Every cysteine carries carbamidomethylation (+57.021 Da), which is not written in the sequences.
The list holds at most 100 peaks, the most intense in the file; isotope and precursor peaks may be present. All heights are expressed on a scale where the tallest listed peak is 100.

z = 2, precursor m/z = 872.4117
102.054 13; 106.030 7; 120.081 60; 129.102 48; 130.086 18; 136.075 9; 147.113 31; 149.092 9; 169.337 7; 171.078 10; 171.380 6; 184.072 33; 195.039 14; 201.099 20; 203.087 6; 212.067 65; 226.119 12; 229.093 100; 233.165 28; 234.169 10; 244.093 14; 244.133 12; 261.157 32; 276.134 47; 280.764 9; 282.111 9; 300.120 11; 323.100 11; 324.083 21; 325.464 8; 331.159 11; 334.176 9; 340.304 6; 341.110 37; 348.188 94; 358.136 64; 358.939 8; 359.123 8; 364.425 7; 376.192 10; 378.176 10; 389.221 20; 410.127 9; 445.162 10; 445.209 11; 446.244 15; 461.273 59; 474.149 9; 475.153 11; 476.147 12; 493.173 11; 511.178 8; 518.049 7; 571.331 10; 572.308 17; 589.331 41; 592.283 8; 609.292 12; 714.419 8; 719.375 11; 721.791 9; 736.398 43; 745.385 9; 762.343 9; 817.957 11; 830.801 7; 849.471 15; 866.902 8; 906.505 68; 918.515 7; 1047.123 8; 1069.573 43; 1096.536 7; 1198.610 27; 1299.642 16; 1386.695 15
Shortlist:
- NNESTEYGLFQISNK, probability 99%
Chemical formula: C75H114N20O28; Monoisotopic mass: 1742.8111 Da; Share of listed intensity explained: 68%; Source protein: Alpha-lactalbumin (LALBA, P00709); Residues: 63-77; Measured neutral mass: 1742.809 Da
Assigned peaks: 147.113 y1, 261.157 y2, 348.188 y3, 461.273 y4, 589.331 y5, 736.398 y6, 906.505 y8, 1069.573 y9, 1198.610 y10, 1386.695 y12, 229.093 b2, 358.136 b3, 129.102 y1-H2O, 130.086 y1-NH3, 244.133 y2-NH3, 331.159 y3-NH3, 572.308 y5-NH3, 719.375 y6-NH3, 212.067 b2-NH3, 341.110 b3-NH3, 201.099 a2, 244.093 int. NE, 276.134 int. FQ, 334.176 int. YGL, 389.221 int. LFQ, 446.244 int. GLFQ, 102.054 Imm-E, 120.081 Imm-F, 136.075 Imm-Y

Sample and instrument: Biological source: Homo sapiens. Which fragmentation method? HCD.